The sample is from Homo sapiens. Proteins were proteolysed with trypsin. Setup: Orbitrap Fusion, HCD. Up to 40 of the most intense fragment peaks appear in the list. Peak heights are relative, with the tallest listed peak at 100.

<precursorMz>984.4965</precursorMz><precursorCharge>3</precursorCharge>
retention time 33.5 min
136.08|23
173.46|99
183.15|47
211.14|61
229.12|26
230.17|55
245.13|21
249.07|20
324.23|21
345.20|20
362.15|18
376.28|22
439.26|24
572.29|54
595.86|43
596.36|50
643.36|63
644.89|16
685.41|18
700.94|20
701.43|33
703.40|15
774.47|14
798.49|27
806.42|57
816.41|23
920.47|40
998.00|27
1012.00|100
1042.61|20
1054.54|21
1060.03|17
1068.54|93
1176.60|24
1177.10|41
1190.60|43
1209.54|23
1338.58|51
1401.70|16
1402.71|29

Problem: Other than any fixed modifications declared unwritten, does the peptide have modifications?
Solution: Yes. Reportable: a TMT 6/10/11-plex tag on the N-terminus, carbamidomethylation on C7 and a TMT 6/10/11-plex tag on K13.

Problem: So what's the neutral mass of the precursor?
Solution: The neutral mass is 2950.468 Da, from (m/z − 1.00728) × 3.

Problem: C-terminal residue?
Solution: The residue is aspartate (D).

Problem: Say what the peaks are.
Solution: 136.08 (Y immonium) | 183.15 (int(LP-28)) | 211.14 (int(LP)) | 229.12 (int(ID)) | 230.17 (tag ion) | 245.13 (int(PF)) | 249.07 (y2) | 324.23 (int(PII)) | 345.20 (b1) | 362.15 (y3) | 439.26 (int(PIID)) | 643.36 (b4) | 685.41 (int(PTEK(tmt))) | 798.49 (int(PTEK(tmt)L)) | 806.42 (b5) | 816.41 (y7) | 920.47 (b6) | 1012.00 (b13^2+) | 1060.03 (b14-17^2+) | 1068.54 (b14^2+) | 1190.60 (b16^2+) | 1209.54 (b8) | 1338.58 (b9)

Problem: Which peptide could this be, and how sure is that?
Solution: (tmt)-DINAYNC(cam)EEPTEK(tmt)LPFPIIDD - 99%